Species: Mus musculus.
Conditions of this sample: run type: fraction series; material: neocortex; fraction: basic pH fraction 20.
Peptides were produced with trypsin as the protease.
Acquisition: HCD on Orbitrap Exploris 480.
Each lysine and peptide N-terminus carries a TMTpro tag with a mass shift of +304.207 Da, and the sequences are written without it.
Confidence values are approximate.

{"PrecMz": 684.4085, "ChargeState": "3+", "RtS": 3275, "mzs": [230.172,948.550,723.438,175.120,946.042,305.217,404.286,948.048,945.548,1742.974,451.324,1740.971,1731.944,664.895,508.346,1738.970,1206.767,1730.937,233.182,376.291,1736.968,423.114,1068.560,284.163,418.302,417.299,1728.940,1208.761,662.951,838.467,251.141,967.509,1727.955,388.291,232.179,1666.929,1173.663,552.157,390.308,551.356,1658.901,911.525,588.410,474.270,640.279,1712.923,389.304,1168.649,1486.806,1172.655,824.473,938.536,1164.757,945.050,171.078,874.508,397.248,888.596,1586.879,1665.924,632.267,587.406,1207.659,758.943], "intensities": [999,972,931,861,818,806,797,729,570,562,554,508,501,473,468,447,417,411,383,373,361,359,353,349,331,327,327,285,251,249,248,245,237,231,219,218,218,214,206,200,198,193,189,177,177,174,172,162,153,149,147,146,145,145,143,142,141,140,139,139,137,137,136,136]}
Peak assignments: 451.324 = y1 | 508.346 = y2 | 723.438 = y4 | 838.467 = y5 | 967.509 = y6 | 1068.560 = y7 | 824.473 = y9^2 | 404.286 = b1 | 551.356 = b2 | 664.895 = b6^2 | 376.291 = a1 | 305.217 = whole tag
Suggested sequence: VFKTEDSQGK
Posterior probability: 0.99
Chemical formula: C73[13C]21H154N16[15N]6O27 | Theoretical neutral mass: 2050.1880 Da | Explained intensity: 26% | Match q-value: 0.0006 | Protein match: Kinase D-interacting substrate of 220 kDa (Kidins220, E9Q9B7) | Organism: Mus musculus | Order taken from the database: S7-Q8